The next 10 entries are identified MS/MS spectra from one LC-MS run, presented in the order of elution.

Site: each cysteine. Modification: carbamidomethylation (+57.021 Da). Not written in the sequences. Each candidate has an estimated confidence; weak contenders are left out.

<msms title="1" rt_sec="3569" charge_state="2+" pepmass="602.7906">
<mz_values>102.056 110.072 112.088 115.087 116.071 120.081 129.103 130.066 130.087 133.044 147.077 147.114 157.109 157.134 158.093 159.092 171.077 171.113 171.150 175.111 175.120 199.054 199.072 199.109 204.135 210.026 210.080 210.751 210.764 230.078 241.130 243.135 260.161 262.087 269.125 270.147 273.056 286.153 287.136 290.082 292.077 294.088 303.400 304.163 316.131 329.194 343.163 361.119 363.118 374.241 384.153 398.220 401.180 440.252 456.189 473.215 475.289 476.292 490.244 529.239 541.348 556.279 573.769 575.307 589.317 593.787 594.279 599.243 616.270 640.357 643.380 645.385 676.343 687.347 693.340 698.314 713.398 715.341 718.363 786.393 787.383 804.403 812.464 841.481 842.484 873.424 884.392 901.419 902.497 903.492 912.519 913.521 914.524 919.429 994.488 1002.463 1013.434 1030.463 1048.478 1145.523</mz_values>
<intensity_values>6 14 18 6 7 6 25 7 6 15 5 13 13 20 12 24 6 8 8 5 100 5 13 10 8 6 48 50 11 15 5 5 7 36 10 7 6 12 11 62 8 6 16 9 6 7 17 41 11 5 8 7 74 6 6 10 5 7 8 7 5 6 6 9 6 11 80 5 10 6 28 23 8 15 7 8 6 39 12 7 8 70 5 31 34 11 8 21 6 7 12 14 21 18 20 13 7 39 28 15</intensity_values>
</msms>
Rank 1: REDQSVWER (99%)
Formula: C50H77N17O18
Bond coverage: 8 of 8
Interpreted peaks: 102.056 = E immonium; 112.088 = R-NH3 immonium; 157.109 = y1-H2O+; 158.093 = y1-NH3+; 159.092 = W immonium; 175.120 = y1+; 269.125 = b2-NH3+; 286.153 = b2+; 287.136 = y2-NH3+; 304.163 = y2+; 316.131 = int(WE); 384.153 = b3-NH3+; 401.180 = b3+; 473.215 = y3-NH3+; 490.244 = y3+; 529.239 = b4+; 589.317 = y4+; 593.787 = prec-H2O++; 594.279 = prec-NH3++; 599.243 = b5-NH3+; 616.270 = b5+; 676.343 = y5+; 687.347 = a6+; 698.314 = b6-NH3+; 715.341 = b6+; 786.393 = y6-H2O+; 787.383 = y6-NH3+; 804.403 = y6+; 873.424 = a7+; 884.392 = b7-NH3+; 901.419 = b7+; 919.429 = y7+; 1002.463 = a8+; 1013.434 = b8-NH3+; 1030.463 = b8+; 1048.478 = y8+
Likely also present: CEAPTPATGIGK [z=2] - 147.114 = y1+; 204.135 = y2+; 290.082 = b2+; 361.119 = b3+; 374.241 = y4+; 475.289 = y5+; 643.380 = y7+; 841.481 = y9+; 912.519 = y10+

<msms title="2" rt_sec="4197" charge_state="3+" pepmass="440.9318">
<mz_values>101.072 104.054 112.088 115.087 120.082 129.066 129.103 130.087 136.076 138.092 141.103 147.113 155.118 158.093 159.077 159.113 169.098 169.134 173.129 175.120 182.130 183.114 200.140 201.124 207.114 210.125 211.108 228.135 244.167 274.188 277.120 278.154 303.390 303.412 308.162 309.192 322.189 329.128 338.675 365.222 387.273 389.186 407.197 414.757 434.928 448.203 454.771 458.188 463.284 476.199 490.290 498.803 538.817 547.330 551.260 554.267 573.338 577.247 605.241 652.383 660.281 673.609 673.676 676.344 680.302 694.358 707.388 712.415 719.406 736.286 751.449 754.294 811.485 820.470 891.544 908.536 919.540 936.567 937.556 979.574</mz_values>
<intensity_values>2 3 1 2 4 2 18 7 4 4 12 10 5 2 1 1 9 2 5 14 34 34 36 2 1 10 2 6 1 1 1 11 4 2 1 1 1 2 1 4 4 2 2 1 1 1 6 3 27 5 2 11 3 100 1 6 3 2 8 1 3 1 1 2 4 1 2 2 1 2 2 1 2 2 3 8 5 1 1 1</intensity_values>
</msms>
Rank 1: QVPAPVRGEIVR (99%)
Formula: C58H101N19O16
Bond coverage: 9 of 11
Species: Drosophila melanogaster
Interpreted peaks: 101.072 = a1+; 112.088 = R-NH3 immonium; 141.103 = int(PA-CO); 158.093 = y1-NH3+; 169.098 = int(PA); 175.120 = y1+; 200.140 = a2+; 210.125 = b2-H2O+; 211.108 = b2-NH3+; 228.135 = b2+; 274.188 = y2+; 308.162 = b3-NH3+; 365.222 = y6++; 387.273 = y3+; 414.757 = y7++; 434.928 = prec-H2O+++; 454.771 = y8-NH3++; 463.284 = y8++; 490.290 = y9-NH3++; 498.803 = y9++; 538.817 = y10-NH3++; 547.330 = y10++; 573.338 = y5+; 652.383 = int(PVRGEI); 712.415 = y6-NH3+; 811.485 = y7-NH3+; 908.536 = y8-NH3+; 979.574 = y9-NH3+

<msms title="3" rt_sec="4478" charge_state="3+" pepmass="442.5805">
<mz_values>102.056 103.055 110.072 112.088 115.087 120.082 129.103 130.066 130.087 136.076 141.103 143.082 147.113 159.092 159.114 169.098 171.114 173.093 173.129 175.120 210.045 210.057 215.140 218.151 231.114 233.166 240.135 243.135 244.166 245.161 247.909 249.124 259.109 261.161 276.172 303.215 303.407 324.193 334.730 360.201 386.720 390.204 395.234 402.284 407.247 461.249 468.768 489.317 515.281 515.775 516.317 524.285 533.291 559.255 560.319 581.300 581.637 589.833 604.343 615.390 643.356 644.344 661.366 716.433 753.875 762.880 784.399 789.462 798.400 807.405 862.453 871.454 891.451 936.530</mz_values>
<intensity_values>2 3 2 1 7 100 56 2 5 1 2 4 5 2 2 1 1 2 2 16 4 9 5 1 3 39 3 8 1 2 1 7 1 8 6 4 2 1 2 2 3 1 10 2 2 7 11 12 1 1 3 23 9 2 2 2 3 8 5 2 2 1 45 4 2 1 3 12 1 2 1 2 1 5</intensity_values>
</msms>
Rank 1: FLEFKGDSVKR (99%)
Formula: C61H96N16O17
Bond coverage: 10 of 10
Interpreted peaks: 102.056 = E immonium; 112.088 = R-NH3 immonium; 120.082 = F immonium; 175.120 = y1+; 215.140 = int(LE-CO); 233.166 = a2+; 243.135 = int(LE); 245.161 = y4++; 261.161 = b2+; 276.172 = int(FK); 303.215 = y2+; 386.720 = y7-NH3++; 390.204 = b3+; 395.234 = y7++; 402.284 = y3+; 468.768 = y8++; 489.317 = y4+; 524.285 = y9-H2O++; 533.291 = y9++; 589.833 = y10++; 604.343 = y5+; 643.356 = y6-H2O+; 644.344 = y6-NH3+; 661.366 = y6+; 789.462 = y7+; 936.530 = y8+

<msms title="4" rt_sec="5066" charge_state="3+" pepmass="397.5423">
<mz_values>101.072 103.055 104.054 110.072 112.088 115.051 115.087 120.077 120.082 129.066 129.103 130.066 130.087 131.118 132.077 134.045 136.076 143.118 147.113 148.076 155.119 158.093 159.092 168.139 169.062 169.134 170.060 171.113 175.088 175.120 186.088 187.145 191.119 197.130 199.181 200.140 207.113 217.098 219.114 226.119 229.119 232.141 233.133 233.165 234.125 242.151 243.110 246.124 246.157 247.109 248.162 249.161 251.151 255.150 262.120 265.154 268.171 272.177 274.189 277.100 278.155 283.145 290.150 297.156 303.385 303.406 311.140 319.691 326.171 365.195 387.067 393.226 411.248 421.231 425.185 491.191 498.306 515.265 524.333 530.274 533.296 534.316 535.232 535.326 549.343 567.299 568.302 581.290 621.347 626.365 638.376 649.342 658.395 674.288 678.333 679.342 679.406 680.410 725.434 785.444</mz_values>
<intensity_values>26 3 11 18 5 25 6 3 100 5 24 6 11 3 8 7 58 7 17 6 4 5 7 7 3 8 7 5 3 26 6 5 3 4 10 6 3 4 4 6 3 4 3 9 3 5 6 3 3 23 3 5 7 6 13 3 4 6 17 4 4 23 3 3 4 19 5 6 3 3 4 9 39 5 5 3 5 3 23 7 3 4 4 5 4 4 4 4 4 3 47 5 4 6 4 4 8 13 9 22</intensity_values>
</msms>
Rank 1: GGQYFNIHVR (99%)
Formula: C54H79N17O14
Bond coverage: 9 of 9
Species: Drosophila melanogaster
Interpreted peaks: 101.072 = Q immonium; 110.072 = H immonium; 112.088 = R-NH3 immonium; 115.051 = b2+; 120.082 = F immonium; 136.076 = Y immonium; 158.093 = y1-NH3+; 175.120 = y1+; 186.088 = int(GQ); 234.125 = int(FN-CO); 243.110 = b3+; 251.151 = int(IH); 262.120 = int(FN); 274.189 = y2+; 283.145 = int(YF-CO); 311.140 = int(YF); 319.691 = y5++; 365.195 = int(NIH); 393.226 = y6++; 411.248 = y3+; 425.185 = int(YFN); 524.333 = y4+; 530.274 = y8-NH3++; 535.232 = b5-H2O+; 567.299 = y9++; 621.347 = y5-NH3+; 638.376 = y5+; 785.444 = y6+

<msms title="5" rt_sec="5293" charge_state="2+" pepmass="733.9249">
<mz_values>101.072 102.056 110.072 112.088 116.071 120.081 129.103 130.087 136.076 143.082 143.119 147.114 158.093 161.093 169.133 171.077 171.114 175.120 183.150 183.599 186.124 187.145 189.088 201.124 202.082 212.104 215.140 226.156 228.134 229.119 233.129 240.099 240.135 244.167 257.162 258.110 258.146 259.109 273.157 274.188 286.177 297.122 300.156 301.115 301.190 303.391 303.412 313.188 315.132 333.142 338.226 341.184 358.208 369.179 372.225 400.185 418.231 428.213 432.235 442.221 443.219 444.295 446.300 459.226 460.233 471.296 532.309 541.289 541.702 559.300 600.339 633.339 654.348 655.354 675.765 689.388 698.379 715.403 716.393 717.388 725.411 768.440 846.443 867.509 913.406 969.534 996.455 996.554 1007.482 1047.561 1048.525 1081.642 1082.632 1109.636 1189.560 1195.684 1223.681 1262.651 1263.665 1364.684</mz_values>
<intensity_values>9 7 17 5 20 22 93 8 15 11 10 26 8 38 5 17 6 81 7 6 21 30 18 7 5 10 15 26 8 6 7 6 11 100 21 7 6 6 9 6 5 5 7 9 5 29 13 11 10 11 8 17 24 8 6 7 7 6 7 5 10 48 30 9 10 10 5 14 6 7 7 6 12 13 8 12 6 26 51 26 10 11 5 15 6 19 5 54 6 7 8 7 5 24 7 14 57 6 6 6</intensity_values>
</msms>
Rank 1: RVQGVDLVEINPK (99%)
Formula: C64H111N19O20
Bond coverage: 7 of 12
Species: Drosophila melanogaster
Interpreted peaks: 101.072 = Q immonium; 102.056 = E immonium; 112.088 = R-NH3 immonium; 129.103 = y1-H2O+; 130.087 = y1-NH3+; 147.114 = y1+; 226.156 = y2-H2O+; 244.167 = y2+; 341.184 = y3-NH3+; 358.208 = y3+; 400.185 = int(QGVD); 471.296 = y4+; 600.339 = y5+; 655.354 = b6+; 725.411 = prec-NH3++; 768.440 = b7+; 867.509 = b8+; 996.554 = b9+; 1081.642 = a10+; 1109.636 = b10+; 1195.684 = a11+; 1223.681 = b11+

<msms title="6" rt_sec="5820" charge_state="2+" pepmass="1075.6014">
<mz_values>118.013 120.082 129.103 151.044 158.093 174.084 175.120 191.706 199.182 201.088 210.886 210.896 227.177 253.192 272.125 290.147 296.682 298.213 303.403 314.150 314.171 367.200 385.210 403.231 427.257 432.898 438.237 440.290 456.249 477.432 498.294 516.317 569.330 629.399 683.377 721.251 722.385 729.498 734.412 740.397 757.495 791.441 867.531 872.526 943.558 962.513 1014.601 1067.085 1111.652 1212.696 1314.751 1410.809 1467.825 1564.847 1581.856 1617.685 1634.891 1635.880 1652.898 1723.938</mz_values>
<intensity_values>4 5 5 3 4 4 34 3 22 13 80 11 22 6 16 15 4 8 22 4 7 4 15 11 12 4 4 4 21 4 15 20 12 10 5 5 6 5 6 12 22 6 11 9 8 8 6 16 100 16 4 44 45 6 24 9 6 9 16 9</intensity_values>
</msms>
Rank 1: IIAEAANGPTTPAADKILIDR (99%)
Formula: C94H160N26O31
Bond coverage: 18 of 20
Species: Drosophila melanogaster
Interpreted peaks: 158.093 = y1-NH3+; 175.120 = y1+; 199.182 = a2+; 201.088 = int(AE); 227.177 = b2+; 272.125 = int(AEA); 290.147 = y2+; 298.213 = b3+; 314.150 = int(AANG); 314.171 = int(IAE); 385.210 = int(IAEA); 403.231 = y3+; 427.257 = b4+; 498.294 = b5+; 516.317 = y4+; 569.330 = b6+; 629.399 = y5+; 683.377 = b7+; 722.385 = b8-H2O+; 734.412 = y14++; 740.397 = b8+; 757.495 = y6+; 791.441 = y15++; 872.526 = y7+; 943.558 = y8+; 962.513 = y19++; 1014.601 = y9+; 1067.085 = prec-NH3++; 1111.652 = y10+; 1212.696 = y11+; 1410.809 = y13+; 1467.825 = y14+; 1564.847 = y15-NH3+; 1581.856 = y15+; 1634.891 = b17+; 1635.880 = y16-NH3+; 1652.898 = y16+; 1723.938 = y17+

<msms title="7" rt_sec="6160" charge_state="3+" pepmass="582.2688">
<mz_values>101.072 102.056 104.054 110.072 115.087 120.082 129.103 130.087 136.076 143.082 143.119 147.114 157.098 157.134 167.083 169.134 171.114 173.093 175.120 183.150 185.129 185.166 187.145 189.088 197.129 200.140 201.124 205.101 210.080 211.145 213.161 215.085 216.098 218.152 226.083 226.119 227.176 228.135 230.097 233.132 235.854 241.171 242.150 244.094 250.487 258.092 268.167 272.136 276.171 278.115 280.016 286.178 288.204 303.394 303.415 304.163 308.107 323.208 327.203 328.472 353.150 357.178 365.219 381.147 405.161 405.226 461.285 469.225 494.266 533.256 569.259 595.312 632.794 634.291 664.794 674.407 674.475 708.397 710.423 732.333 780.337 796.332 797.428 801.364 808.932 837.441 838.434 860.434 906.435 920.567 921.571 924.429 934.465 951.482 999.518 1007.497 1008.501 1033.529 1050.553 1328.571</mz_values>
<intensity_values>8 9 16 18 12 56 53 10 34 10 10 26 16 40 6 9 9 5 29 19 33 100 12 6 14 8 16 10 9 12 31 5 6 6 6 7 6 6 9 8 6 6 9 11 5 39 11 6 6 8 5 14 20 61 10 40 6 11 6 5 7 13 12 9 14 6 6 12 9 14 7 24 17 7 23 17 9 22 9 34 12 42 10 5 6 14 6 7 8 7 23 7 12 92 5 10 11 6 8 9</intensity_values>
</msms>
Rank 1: LATMPCFKPDDFM(ox)R (99%)
Formula: C76H117N19O22S3
Bond coverage: 7 of 13
Species: Drosophila melanogaster
Interpreted peaks: 104.054 = M immonium; 120.082 = F immonium; 157.134 = a2+; 175.120 = y1+; 185.129 = b2+; 268.167 = b3-H2O+; 286.178 = b3+; 405.226 = y3-CH4SO+; 469.225 = y3+; 632.794 = y10-CH4SO++; 664.794 = y10++; 732.333 = y6-CH4SO+; 796.332 = y6+; 860.434 = y7-CH4SO+; 924.429 = y7+; 1007.497 = y8-CH4SO+; 1008.501 = y8-CH4SO+ M+1; 1328.571 = y10+

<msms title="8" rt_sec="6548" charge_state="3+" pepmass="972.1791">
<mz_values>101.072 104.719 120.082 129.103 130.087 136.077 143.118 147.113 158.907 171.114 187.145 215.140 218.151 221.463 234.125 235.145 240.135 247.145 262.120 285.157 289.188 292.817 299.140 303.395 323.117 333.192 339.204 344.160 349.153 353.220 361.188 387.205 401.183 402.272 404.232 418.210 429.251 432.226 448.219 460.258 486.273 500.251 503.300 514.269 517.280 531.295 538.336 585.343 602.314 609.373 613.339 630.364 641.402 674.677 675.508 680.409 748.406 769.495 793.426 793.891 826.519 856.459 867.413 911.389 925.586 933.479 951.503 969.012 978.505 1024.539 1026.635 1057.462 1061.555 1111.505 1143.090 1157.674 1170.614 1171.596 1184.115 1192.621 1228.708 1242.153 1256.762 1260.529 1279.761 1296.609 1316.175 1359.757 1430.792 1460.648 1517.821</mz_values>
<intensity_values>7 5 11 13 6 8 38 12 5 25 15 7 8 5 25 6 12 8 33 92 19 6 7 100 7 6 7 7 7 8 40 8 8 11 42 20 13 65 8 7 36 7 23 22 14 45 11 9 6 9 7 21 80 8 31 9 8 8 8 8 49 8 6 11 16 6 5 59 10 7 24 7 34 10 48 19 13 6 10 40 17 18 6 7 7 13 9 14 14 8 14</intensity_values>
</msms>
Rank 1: GINFVVYGQPQGHSAMAMTVGKPAAIAAK (99%)
Formula: C130H208N36O36S2
Bond coverage: 22 of 28
Interpreted peaks: 101.072 = Q immonium; 120.082 = F immonium; 129.103 = y1-H2O+; 130.087 = y1-NH3+; 136.077 = Y immonium; 143.118 = a2+; 147.113 = y1+; 171.114 = b2+; 218.151 = y2+; 234.125 = int(NF-CO); 240.135 = int(PAA); 247.145 = int(FV); 262.120 = int(NF); 285.157 = b3+; 289.188 = y3+; 349.153 = int(YGQ); 353.220 = int(PAAI); 361.188 = int(NFV); 402.272 = y4+; 404.232 = a4+; 432.226 = b4+; 448.219 = int(VYGQ); 460.258 = int(NFVV); 503.300 = a5+; 514.269 = b5-NH3+; 531.295 = b5+; 613.339 = b6-NH3+; 630.364 = b6+; 641.402 = y7+; 769.495 = y8+; 793.426 = b7+; 826.519 = y9+; 856.459 = y18++; 925.586 = y10+; 969.012 = y20++; 978.505 = b9+; 1026.635 = y11+; 1061.555 = y22++; 1143.090 = y23++; 1157.674 = y12+; 1184.115 = y24-NH3++; 1192.621 = y24++; 1228.708 = y13+; 1242.153 = y25++; 1359.757 = y14+; 1430.792 = y15+; 1517.821 = y16+

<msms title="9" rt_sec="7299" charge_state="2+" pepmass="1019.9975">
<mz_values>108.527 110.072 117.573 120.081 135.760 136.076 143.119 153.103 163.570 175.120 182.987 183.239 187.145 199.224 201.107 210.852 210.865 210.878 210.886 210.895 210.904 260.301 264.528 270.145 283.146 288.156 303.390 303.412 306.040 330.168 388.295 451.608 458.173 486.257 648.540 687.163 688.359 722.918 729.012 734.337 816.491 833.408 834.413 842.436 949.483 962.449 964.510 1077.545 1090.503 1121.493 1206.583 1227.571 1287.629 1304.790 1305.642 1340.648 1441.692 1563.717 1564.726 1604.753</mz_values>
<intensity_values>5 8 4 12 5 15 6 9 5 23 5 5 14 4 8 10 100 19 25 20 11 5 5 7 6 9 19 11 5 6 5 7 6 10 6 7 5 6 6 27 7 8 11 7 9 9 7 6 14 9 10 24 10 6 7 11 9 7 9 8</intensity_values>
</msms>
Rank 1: SSLFYTLHQEVPMEMAR (99%)
Formula: C90H139N23O27S2
Bond coverage: 10 of 16
Species: Drosophila melanogaster
Interpreted peaks: 110.072 = H immonium; 120.081 = F immonium; 136.076 = Y immonium; 175.120 = y1+; 270.145 = b3-H2O+; 288.156 = b3+; 734.337 = y6+; 833.408 = y7+; 949.483 = b8+; 962.449 = y8+; 1077.545 = b9+; 1090.503 = y9+; 1206.583 = b10+; 1227.571 = y10+; 1287.629 = b11-H2O+; 1305.642 = b11+; 1340.648 = y11+; 1441.692 = y12+; 1604.753 = y13+

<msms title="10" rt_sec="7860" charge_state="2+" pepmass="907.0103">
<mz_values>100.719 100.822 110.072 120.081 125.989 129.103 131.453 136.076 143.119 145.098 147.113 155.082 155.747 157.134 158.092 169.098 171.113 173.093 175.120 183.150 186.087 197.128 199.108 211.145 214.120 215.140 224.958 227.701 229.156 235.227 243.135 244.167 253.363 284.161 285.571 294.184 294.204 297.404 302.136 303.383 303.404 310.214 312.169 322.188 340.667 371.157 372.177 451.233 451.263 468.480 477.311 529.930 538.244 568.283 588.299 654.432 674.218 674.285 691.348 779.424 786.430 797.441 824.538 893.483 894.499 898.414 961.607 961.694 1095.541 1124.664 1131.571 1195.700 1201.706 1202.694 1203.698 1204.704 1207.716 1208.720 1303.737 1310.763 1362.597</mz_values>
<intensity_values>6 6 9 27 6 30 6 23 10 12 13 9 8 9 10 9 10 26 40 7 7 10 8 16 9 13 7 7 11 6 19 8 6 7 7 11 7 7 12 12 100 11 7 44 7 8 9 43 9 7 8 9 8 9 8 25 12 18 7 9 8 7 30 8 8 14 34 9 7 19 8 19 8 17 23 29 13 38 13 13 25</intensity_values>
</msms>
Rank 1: LEEFVAYHGLPVLGLR (99%)
Formula: C86H133N21O22
Bond coverage: 8 of 15
Species: Drosophila melanogaster
Interpreted peaks: 110.072 = H immonium; 120.081 = F immonium; 136.076 = Y immonium; 158.092 = y1-NH3+; 175.120 = y1+; 215.140 = a2+; 243.135 = b2+; 310.214 = int(LPV); 372.177 = b3+; 654.432 = y6+; 824.538 = y8+; 961.607 = y9+; 1124.664 = y10+; 1195.700 = y11+

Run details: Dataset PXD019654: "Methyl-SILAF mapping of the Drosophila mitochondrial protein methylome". Taxon: Drosophila melanogaster. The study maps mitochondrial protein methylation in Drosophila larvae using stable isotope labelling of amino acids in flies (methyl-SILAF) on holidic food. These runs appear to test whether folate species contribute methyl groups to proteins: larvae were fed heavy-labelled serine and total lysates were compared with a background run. The protein sample was treated with trypsin for digestion. The method of fragmentation was HCD.